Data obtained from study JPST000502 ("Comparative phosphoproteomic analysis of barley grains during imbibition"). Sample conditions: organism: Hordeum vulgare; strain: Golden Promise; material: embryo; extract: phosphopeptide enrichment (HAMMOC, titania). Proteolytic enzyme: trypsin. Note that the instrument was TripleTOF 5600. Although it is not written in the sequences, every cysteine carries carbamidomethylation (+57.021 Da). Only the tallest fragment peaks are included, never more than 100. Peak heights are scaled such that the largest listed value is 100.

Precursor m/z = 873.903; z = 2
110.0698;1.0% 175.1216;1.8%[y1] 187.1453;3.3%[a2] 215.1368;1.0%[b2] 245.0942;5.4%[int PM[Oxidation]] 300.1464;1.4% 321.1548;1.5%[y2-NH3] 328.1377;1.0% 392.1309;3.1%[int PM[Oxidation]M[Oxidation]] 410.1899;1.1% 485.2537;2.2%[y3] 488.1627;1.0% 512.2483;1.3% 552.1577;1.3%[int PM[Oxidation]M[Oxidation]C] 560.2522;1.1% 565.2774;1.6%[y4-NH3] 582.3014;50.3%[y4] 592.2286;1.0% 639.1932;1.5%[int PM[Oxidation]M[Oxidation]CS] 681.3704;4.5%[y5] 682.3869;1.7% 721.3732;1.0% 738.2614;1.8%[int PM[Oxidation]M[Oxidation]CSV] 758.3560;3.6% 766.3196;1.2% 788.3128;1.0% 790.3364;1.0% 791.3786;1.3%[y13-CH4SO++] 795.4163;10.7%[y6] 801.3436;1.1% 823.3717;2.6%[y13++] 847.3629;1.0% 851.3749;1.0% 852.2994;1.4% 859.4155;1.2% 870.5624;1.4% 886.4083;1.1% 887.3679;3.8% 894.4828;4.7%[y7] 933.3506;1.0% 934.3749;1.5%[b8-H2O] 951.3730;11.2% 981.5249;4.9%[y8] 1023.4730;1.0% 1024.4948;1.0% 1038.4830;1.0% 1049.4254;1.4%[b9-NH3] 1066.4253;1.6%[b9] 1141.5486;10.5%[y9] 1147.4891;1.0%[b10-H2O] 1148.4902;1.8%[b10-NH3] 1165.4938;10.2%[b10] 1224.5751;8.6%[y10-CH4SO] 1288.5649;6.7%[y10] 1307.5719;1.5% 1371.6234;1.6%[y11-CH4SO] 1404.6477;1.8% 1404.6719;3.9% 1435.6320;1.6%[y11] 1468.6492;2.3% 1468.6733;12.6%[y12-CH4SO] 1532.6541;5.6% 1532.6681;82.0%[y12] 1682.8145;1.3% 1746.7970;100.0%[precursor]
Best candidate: TLPM[Oxidation]M[Oxidation]CSVNVPFYR
Est. probability: 0.99
Chemical formula: C76H119N19O22S3; Backbone bonds with an ion: 12 of 13; Measured neutral mass: 1745.791 Da